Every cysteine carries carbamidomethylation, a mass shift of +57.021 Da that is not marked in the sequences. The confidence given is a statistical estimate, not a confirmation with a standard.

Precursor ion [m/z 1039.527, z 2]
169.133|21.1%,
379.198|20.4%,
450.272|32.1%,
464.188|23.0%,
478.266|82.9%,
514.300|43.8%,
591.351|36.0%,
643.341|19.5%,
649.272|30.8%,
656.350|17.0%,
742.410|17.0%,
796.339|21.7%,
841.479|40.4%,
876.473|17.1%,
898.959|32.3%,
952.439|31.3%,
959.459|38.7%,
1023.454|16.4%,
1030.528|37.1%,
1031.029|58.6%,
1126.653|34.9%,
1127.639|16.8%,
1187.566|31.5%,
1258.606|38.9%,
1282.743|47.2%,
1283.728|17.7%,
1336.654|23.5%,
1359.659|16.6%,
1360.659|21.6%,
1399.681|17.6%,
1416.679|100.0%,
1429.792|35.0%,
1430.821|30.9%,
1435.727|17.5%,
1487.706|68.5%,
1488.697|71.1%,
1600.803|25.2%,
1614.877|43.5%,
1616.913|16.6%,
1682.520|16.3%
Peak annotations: b4 = 379.198 | a5 = 450.272 | b5 = 478.266 | b6 = 591.351 | y6 = 656.350 | y18++ = 898.959 | y9 = 959.459 | precursor-H2O++ = 1030.528 | precursor-NH3++ = 1031.029 | y11 = 1187.566 | y12 = 1258.606 | y13 = 1359.659 | y13 isotope = 1360.659 | y14 = 1416.679 | y15 = 1487.706 | y15 isotope = 1488.697 | y16 = 1600.803
Hits:
  (-17.03)-QGLPVLAGTAEVSTDSLSGHR, confident
Chemical formula: C88H144N26O32
Intensity explained: 55%
Source protein: Transketolase (tkt1, A0A0D8FXP6)
Residues: 525-545
Species: Ferrimicrobium acidiphilum
Neutral mass: 2077.039 Da
Order not shown by the fragments: Q1-L3, E11-V12, S13-D15, S16-R21

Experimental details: This sample is of Ferrimicrobium acidiphilum DSM 19497 origin. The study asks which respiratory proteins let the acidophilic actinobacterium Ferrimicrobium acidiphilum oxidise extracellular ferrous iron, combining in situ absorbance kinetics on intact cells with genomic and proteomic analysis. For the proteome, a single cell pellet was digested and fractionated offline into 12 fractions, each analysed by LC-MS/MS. Conditions of this sample: strain: DSM 19497; material: cells. The protease here was trypsin. Acquisition details: instrument Orbitrap Fusion, fragmentation HCD.